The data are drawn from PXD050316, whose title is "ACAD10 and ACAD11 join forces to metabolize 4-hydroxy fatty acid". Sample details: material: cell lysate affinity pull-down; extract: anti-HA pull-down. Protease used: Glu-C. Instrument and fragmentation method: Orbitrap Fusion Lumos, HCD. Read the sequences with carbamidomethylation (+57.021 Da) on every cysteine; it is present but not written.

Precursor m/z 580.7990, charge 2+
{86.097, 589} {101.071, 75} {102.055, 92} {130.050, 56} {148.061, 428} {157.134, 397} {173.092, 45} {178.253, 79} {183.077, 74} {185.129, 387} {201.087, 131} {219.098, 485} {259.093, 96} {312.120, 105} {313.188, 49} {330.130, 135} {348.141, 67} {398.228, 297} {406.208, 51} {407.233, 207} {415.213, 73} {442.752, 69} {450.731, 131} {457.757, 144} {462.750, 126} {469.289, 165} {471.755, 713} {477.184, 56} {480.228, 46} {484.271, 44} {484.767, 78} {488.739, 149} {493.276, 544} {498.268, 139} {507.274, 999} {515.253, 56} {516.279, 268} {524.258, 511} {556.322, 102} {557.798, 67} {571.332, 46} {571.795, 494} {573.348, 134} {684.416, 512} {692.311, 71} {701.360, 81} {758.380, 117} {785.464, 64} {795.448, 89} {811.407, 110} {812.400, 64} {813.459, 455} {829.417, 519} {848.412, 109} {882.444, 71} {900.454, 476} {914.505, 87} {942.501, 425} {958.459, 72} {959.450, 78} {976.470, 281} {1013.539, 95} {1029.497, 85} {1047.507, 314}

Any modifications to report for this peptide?
Nope.

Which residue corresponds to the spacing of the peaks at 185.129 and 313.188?
A gap of 128.059 fits glutamine (Q), residue mass 128.059.

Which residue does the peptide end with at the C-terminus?
E, that is, glutamate.

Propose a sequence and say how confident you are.
IAQRSKEEAE
Chance of being right: 99%
Not ruled out: none found

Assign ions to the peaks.
Imm-L/I 86.097 | Imm-Q 101.071 | Imm-E 102.055 | y1-H2O 130.050 | y1 148.061 | a2 157.134 | b2 185.129 | y2-H2O 201.087 | y2 219.098 | EE internal 259.093 | b3 313.188 | y3-H2O 330.130 | y3 348.141 | b7-H2O^2+ 398.228 | b7^2+ 407.233 | b8-H2O^2+ 462.750 | b4 469.289 | b8^2+ 471.755 | y4 477.184 | y8-NH3^2+ 480.228 | y8^2+ 488.739 | b9-H2O^2+ 498.268 | b9^2+ 507.274 | y9-H2O^2+ 515.253 | y9^2+ 524.258 | b5 556.322 | p-H2O^2+ 571.795 | b6 684.416 | y6 692.311 | a7 785.464 | b7-H2O 795.448 | b7 813.459 | y7 848.412 | a8 914.505 | b8 942.501 | y8-H2O 958.459 | y8-NH3 959.450 | y8 976.470 | b9 1013.539 | y9-H2O 1029.497 | y9 1047.507